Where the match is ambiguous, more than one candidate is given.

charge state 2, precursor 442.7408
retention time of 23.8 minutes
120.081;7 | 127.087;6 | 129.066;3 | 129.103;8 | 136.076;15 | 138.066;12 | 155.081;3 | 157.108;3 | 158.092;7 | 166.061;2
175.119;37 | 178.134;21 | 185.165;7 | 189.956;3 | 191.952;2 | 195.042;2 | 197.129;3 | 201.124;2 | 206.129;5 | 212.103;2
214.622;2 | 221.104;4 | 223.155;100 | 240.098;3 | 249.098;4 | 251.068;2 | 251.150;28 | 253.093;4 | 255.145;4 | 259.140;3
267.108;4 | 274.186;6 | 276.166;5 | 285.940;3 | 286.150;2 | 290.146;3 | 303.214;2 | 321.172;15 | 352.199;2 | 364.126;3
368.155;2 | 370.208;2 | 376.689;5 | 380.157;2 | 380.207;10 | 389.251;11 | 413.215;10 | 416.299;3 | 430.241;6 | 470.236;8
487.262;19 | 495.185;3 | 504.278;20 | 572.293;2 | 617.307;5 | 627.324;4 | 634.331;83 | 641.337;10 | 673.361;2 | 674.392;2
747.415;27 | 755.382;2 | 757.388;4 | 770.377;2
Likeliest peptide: HIFGPGTR (confident, 99%)
PTMs: none; Formula: C40H61N13O10; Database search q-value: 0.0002; Neutral mass: 883.467 Da; Residues the ladder does not order: P5-G6
What each peak is:
| m/z | ion |
|---|---|
| 120.081 | immonium F |
| 127.087 | int(GP-CO) |
| 155.081 | int(GP) |
| 157.108 | y1-H2O |
| 158.092 | y1-NH3 |
| 175.119 | y1 |
| 212.103 | int(GPG) |
| 223.155 | a2 |
| 251.150 | b2 |
| 259.140 | y2-NH3 |
| 276.166 | y2 |
| 380.207 | b3-H2O |
| 413.215 | y4-NH3 |
| 430.241 | y4 |
| 470.236 | y5-NH3 |
| 487.262 | y5 |
| 617.307 | y6-NH3 |
| 634.331 | y6 |
| 747.415 | y7 |

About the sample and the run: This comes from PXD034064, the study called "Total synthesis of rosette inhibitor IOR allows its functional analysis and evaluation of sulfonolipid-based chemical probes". Cleaved with trypsin.